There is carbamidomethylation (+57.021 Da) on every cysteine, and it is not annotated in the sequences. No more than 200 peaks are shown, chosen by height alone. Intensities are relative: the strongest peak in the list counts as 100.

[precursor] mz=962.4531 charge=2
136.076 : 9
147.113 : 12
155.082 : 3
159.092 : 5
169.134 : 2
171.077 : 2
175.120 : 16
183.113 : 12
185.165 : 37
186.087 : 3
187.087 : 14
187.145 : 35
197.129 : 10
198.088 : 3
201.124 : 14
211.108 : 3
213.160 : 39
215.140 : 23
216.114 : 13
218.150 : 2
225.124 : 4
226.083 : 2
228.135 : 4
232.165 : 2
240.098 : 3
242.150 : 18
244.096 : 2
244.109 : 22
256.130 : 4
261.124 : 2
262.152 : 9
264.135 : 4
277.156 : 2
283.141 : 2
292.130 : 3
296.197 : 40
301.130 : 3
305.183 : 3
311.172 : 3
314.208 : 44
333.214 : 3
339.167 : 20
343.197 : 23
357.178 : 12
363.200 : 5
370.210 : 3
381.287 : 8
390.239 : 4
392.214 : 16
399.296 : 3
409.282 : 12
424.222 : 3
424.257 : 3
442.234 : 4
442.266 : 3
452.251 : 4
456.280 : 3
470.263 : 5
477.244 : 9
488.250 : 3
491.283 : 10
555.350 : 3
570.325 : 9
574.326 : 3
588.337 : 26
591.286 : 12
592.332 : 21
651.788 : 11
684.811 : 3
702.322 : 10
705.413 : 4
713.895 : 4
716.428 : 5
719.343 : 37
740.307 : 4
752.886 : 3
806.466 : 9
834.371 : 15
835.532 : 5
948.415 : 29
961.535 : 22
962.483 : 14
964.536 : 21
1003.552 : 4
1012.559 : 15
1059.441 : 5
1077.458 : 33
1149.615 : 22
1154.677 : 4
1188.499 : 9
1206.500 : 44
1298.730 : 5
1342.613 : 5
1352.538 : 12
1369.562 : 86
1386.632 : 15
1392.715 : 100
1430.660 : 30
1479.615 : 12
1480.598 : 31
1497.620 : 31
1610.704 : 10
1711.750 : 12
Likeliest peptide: LVTLQYEENDQNNTSR, probability 99%
Calculated monoisotopic mass: 1922.8970 Da
Intensity explained: 56%
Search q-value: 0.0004
Source protein: Uncharacterized protein (PF3D7_0611800, C6KSW2)
Species: Plasmodium falciparum
Order taken from the database: L1-V2
Ions assigned:
175.120  y1
262.152  y2
363.200  y3
477.244  y4
591.286  y5
719.343  y6
834.371  y7
948.415  y8
1077.458  y9
1206.500  y10
1369.562  y11
1497.620  y12
1610.704  y13
1711.750  y14
213.160  b2
314.208  b3
555.350  b5
702.322  y6-NH3
1059.441  y9-H2O
1188.499  y10-H2O
1352.538  y11-NH3
1479.615  y12-H2O
1480.598  y12-NH3
740.307  y12-H2O^2
296.197  b3-H2O
409.282  b4-H2O
185.165  a2
183.113  internal VT-H2O
187.145  internal TL-CO
197.129  internal TL-H2O
201.124  internal VT
215.140  internal TL
242.150  internal LQ
264.135  internal QY-CO
292.130  internal QY
343.197  internal TLQ
442.266  internal VTLQ
136.076  imm. Y

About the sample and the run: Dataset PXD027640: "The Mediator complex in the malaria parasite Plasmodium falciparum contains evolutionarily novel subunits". The sample was prepared from Plasmodium falciparum 3D7. The study asks whether Plasmodium falciparum has a Mediator complex. It identifies interaction partners of the conserved Mediator subunit PfMed31 by co-immunoprecipitation of HA-tagged PfMed31 from parasites, followed by mass spectrometry. Only one pull-down run is deposited. Conditions of this sample: strain: 3D7; genotype: PfMed31 HA-tagged; treatment: bait: PfMed31-HA. Digestion was done with trypsin. Data were collected on Q Exactive.